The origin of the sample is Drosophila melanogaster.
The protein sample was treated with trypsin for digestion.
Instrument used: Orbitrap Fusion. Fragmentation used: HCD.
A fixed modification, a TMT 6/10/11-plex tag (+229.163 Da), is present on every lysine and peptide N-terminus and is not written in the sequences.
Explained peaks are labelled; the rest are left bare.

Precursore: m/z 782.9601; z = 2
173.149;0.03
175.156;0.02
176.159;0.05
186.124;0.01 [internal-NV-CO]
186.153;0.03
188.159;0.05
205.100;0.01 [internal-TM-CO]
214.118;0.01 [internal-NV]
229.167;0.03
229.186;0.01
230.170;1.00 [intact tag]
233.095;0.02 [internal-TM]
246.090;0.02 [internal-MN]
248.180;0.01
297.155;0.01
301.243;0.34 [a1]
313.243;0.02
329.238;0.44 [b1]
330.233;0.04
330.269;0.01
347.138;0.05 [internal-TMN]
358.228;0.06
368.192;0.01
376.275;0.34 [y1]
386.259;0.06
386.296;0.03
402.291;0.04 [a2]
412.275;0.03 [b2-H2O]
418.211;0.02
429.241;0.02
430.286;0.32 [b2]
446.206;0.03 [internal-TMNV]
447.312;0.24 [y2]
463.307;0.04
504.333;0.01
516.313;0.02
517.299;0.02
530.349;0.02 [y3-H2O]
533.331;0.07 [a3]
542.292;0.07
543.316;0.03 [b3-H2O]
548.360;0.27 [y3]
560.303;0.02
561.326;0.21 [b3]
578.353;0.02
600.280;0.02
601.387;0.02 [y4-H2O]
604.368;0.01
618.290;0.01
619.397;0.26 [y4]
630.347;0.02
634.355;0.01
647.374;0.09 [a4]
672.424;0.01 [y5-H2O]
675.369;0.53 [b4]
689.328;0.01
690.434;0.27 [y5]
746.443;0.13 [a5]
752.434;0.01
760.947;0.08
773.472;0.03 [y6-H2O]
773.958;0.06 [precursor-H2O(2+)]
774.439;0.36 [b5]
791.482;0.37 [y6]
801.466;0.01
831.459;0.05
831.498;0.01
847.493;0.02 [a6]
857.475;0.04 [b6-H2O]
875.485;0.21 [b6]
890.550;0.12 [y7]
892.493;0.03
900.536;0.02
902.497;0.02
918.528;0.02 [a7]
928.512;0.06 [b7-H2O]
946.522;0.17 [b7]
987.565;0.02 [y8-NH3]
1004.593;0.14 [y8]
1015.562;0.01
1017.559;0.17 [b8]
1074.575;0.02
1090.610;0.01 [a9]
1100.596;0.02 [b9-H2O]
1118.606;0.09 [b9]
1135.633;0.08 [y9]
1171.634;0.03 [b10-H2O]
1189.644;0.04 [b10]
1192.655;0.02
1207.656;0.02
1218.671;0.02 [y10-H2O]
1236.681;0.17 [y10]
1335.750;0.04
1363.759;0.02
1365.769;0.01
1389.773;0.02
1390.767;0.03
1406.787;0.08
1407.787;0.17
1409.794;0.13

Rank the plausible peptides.
1) VTMNVTAATAK (confidence 99%)

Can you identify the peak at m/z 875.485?
m/z 875.485 is due to b6, that is, the first 6 residues (VTMNVT), charge 1+.

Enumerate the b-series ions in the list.
b1, b2, b3, b4, b5, b6, b7, b8, b9 and b10.